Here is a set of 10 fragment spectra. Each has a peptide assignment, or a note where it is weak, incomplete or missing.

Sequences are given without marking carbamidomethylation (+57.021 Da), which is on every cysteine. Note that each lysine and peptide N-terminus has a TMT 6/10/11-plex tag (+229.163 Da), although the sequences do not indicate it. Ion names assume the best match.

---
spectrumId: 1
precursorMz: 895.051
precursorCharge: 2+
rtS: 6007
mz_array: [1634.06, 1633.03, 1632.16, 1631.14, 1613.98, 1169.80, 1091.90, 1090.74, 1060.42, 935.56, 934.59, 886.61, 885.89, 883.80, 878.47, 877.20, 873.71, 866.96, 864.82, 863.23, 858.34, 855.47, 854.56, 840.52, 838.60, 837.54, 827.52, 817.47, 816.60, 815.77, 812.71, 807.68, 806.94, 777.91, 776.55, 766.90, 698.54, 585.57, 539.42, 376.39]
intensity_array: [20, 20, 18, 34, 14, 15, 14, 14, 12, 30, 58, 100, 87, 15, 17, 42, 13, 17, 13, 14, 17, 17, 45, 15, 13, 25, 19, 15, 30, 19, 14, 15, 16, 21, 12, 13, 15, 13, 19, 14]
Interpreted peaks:
* 376.39 = y1
* 539.42 = y2
* 585.57 = b3
* 698.54 = b4
* 837.54 = y5
* 838.60 = y5 isotope
* 854.56 = b5
* 855.47 = b5 isotope
* 885.89 = parent-H2O²⁺
* 934.59 = y6
* 935.56 = y6 isotope
* 1090.74 = y7
Hits:
1) LNQIRPGLQYK with an M+1 precursor (confident)
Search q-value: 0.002
Residues the ladder does not order: L1-Q3, G7-Q9

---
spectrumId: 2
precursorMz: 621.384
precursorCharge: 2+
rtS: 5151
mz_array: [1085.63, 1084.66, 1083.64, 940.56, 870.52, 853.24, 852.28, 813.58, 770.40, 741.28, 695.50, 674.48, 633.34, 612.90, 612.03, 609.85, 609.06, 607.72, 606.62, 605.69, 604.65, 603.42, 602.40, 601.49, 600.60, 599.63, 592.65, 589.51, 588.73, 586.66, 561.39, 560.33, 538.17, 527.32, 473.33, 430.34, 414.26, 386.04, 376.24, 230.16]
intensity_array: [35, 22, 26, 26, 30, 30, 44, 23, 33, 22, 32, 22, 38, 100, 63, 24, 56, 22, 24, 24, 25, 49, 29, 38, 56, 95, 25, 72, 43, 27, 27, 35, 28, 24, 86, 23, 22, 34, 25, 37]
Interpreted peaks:
* 414.26 = b2
* 527.32 = b3
* 612.03 = parent-H2O²⁺
* 870.52 = b6
* 940.56 = y8
Hits:
1) ALLQSQPVR with an M+1 precursor (confident)
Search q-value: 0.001
Residues the ladder does not order: Q4-Q6, P7-R9

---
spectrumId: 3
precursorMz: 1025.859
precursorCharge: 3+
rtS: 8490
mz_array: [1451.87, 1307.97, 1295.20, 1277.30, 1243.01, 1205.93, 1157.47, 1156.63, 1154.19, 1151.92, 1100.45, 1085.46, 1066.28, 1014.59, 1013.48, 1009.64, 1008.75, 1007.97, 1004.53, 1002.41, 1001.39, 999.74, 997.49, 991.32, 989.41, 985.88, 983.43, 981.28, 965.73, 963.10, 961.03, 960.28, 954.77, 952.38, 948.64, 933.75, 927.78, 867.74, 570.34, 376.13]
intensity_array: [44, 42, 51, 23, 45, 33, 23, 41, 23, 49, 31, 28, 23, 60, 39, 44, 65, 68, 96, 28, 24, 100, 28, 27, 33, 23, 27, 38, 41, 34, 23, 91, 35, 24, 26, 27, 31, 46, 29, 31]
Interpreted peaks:
* 376.13 = y1
* 570.34 = y3
* 867.74 = b13²⁺
* 960.28 = y14²⁺ or b14²⁺
* 1066.28 = y16-H2O²⁺
* 1156.63 = b8
* 1157.47 = b8 isotope
* 1243.01 = y19²⁺
Hits:
1) TFITFSDDATFEEWFPQGRPPK with an M+1 precursor (tentative)

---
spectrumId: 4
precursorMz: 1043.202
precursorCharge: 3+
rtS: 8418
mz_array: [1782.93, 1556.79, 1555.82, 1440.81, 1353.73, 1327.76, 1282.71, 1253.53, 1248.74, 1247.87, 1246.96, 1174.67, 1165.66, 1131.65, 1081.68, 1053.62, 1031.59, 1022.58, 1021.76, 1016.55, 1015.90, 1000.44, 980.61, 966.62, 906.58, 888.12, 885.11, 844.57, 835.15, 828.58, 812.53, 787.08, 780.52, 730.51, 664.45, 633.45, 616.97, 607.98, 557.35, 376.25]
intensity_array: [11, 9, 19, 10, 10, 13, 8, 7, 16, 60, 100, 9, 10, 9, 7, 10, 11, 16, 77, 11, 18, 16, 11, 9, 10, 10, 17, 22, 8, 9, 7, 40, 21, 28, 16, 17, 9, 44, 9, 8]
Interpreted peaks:
* 376.25 = y1
* 607.98 = b9-H2O²⁺
* 616.97 = b9²⁺
* 633.45 = y4
* 730.51 = b11²⁺
* 780.52 = y5
* 787.08 = b12²⁺
* 812.53 = b5
* 835.15 = y13²⁺
* 844.57 = b13²⁺
* 888.12 = b14²⁺
* 966.62 = y6
* 980.61 = b16²⁺
* 1053.62 = y7
* 1081.68 = b18²⁺
* 1131.65 = b8
* 1165.66 = b19-H2O²⁺
* 1174.67 = b19²⁺
* 1282.71 = y9
* 1327.76 = b10-H2O
* 1353.73 = y10
* 1440.81 = y11
* 1555.82 = y12
* 1556.79 = y12 isotope
* 1782.93 = y14
Hits:
1) TCAHLFTATINLN[Deamidated]SANDSWFGSLK (fairly confident)
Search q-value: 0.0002
Residues the ladder does not order: T1-L5, F6-A8, G21-L23

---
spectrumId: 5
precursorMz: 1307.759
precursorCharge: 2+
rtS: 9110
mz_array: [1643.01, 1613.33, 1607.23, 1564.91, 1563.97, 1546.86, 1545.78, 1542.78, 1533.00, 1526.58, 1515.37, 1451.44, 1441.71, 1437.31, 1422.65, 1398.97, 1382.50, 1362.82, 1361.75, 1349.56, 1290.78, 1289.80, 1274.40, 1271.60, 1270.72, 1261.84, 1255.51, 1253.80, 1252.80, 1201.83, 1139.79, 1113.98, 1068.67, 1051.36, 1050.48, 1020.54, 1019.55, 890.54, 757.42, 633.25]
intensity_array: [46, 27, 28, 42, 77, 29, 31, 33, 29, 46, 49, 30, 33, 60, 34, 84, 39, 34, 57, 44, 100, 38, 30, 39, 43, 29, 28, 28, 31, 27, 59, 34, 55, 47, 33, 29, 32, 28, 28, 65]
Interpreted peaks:
* 757.42 = b5
* 1068.67 = b8
* 1139.79 = b9
* 1252.80 = b10
* 1253.80 = b10 isotope
* 1290.78 = y10
* 1361.75 = y11
* 1362.82 = y11 isotope
* 1545.78 = y13
* 1546.86 = y13 isotope
Hits:
1) LSVLDLVVALAPCADEAAISK with an M+1 precursor (leaning)

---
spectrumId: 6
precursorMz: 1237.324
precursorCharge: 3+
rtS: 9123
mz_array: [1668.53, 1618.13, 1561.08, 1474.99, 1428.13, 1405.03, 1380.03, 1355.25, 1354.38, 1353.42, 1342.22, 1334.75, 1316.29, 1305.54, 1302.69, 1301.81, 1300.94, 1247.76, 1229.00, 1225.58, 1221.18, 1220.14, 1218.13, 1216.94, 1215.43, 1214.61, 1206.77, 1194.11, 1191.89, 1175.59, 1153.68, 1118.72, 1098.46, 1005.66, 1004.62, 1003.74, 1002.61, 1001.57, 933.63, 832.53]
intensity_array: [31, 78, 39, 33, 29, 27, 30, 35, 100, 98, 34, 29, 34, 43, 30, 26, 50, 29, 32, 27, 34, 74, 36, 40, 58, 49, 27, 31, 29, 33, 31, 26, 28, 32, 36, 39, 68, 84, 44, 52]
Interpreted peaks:
* 832.53 = y5
* 933.63 = y6
* 1001.57 = b7
* 1098.46 = b8
* 1118.72 = y18²⁺ or b18²⁺
* 1191.89 = y19²⁺
* 1353.42 = b22²⁺
Hits:
1) DNQLTSLPLDFGTWTSMVELNLATNQLTK with an M+1 precursor (fairly confident)
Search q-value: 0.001
Residues the ladder does not order: D1-L7, L9-D10, F11-L22, N25-K29

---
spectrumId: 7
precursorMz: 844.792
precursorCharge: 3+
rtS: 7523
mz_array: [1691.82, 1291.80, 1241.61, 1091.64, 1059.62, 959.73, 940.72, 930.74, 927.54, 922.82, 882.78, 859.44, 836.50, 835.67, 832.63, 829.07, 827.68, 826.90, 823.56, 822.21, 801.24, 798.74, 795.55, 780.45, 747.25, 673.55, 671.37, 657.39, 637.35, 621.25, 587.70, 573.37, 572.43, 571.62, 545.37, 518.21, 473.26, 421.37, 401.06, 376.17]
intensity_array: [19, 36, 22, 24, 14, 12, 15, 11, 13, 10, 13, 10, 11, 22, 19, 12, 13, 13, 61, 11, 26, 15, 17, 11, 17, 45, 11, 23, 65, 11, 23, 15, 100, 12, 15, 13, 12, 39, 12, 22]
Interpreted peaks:
* 376.17 = y1
* 421.37 = y6²⁺
* 572.43 = y3
* 573.37 = y3 isotope
* 621.25 = y10²⁺
* 637.35 = b11-H2O²⁺
* 671.37 = y11²⁺
* 673.55 = y4
* 747.25 = b5
* 823.56 = y6-H2O
* 930.74 = b17²⁺
* 940.72 = y7
* 1091.64 = b9
* 1241.61 = y10
* 1291.80 = b11
* 1691.82 = b15
Hits:
1) SLMSVSGAETVN[Deamidated]GEVPATPVK (fairly confident)
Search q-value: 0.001
Residues the ladder does not order: S1-V5, S6-E9, N12-E14, P16-A17, P19-V20

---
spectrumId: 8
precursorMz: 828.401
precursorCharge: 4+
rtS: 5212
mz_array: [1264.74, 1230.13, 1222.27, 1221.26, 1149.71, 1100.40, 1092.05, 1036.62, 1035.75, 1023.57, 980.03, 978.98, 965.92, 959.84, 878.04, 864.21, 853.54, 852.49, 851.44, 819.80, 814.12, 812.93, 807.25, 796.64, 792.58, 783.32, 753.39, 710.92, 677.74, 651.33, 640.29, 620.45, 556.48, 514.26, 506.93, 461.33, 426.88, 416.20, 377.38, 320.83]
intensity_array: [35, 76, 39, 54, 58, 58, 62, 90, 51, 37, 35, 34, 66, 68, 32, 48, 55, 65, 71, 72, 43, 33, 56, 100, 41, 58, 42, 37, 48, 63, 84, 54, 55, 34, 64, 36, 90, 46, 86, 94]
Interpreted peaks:
* 320.83 = b4²⁺
* 377.38 = b5²⁺
* 416.20 = b2
* 426.88 = b6²⁺
* 506.93 = b7²⁺
* 514.26 = y4
* 556.48 = b8²⁺
* 620.45 = b9²⁺
* 640.29 = b4
* 651.33 = y5
* 753.39 = b5
* 792.58 = b12²⁺
* 851.44 = y7
* 864.21 = y15²⁺
* 878.04 = b14²⁺
* 978.98 = y17²⁺
* 1023.57 = b16²⁺
* 1035.75 = y9 or y18²⁺
* 1100.40 = y19²⁺
* 1149.71 = y20²⁺
* 1264.74 = y11
Hits:
1) ADSHLVCVQNDDGNYQTQAISIHNQPR with an M+1 precursor (tentative)
2) ADSHLVCVQN[Deamidated]DDGNYQTQAISIHNQPR (doubtful)
A deamidated peptide is hard to tell from a heavier isotope of the unmodified one.

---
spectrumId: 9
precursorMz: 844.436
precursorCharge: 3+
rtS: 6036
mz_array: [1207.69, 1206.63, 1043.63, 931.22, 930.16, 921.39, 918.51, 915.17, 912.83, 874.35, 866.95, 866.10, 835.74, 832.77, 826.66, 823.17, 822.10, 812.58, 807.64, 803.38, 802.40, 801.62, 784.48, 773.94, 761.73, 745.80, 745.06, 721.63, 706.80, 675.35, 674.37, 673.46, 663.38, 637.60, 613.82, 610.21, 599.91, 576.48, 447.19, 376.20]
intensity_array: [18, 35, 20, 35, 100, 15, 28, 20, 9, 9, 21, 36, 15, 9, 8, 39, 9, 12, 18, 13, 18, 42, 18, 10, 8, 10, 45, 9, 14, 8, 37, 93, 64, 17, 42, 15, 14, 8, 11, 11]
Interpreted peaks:
* 376.20 = y1
* 576.48 = y3
* 613.82 = b9²⁺
* 663.38 = b10²⁺
* 673.46 = y4
* 674.37 = y4 isotope
* 745.06 = b11²⁺
* 784.48 = y5-NH3
* 801.62 = b12²⁺ or y5
* 807.64 = y12²⁺
* 866.10 = b13²⁺
* 918.51 = b6
* 930.16 = b14²⁺
* 1043.63 = y7
* 1206.63 = y8
* 1207.69 = y8 isotope
Hits:
1) SNVCIN[Deamidated]GNHVYLEQPEAK (fairly confident)
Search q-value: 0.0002
Residues the ladder does not order: S1-N6, G7-H9, L12-E13, E16-A17

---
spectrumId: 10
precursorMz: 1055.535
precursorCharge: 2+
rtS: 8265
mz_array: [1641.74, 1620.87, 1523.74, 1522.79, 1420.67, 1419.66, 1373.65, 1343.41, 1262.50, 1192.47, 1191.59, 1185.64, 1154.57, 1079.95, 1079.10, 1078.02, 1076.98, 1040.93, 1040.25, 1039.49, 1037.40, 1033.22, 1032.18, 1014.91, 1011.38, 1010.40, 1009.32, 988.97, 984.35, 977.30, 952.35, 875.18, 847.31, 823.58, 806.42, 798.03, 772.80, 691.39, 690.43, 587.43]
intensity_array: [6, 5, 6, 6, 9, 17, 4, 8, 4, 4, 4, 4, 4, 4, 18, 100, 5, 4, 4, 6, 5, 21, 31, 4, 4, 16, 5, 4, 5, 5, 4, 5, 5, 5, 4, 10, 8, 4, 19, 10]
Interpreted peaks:
* 587.43 = b3
* 690.43 = y4
* 691.39 = y4 isotope
* 847.31 = b5
* 1191.59 = b8
* 1192.47 = b8 isotope
* 1262.50 = y9
* 1373.65 = y10-H2O
* 1419.66 = b10
* 1420.67 = b10 isotope
* 1522.79 = y11
* 1523.74 = y11 isotope
* 1620.87 = y12-NH3
Hits:
1) ELDMECALLDGEQK with an M+1 precursor (tentative)

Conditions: The sample originates from Homo sapiens. The protease used was trypsin. The spectra come from Orbitrap Fusion, and fragmentation was by CID. Fragment m/z values are accurate only to about 0.5.